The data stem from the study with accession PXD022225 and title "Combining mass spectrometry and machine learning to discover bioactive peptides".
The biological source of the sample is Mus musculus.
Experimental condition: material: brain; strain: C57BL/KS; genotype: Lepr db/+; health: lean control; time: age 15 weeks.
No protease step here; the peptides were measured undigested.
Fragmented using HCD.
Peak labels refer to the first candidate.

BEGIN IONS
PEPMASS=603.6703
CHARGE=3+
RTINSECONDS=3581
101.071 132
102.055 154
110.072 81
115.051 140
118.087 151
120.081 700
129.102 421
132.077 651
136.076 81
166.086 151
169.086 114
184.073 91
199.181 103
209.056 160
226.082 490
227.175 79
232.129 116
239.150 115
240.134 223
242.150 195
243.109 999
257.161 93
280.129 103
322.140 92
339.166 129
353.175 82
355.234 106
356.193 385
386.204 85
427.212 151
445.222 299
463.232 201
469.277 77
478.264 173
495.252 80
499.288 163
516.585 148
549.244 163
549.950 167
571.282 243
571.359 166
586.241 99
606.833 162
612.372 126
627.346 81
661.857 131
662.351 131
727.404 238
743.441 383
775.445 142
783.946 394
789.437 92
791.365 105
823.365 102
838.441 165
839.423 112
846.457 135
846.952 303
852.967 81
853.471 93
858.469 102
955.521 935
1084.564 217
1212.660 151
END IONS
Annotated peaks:
101.071,imm(Q)
102.055,imm(E)
118.087,y1
199.181,int(LL-CO)
226.082,b2-NH3
227.175,int(LL)
232.129,y2
242.150,int(QL)
243.109,b2
257.161,int(QK)
339.166,b3-NH3
355.234,int(QLL)
356.193,b3
386.204,int(QKE)
469.277,b4
478.264,y8++
499.288,int(LQKE)
606.833,y10++
661.857,y11-H2O++
662.351,y11-NH3++
727.404,y12++
743.441,y6
783.946,y13++
789.437,b13++
846.457,b14++
858.469,y7
955.521,y8
1084.564,y9
1212.660,y10
Putative IDs: {"NQLLQKEPDLRLENV": "firm, 99%"}
Formula: C78H133N23O26
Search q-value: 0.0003
Organism: Mus musculus
Observed mass: 1807.989 Da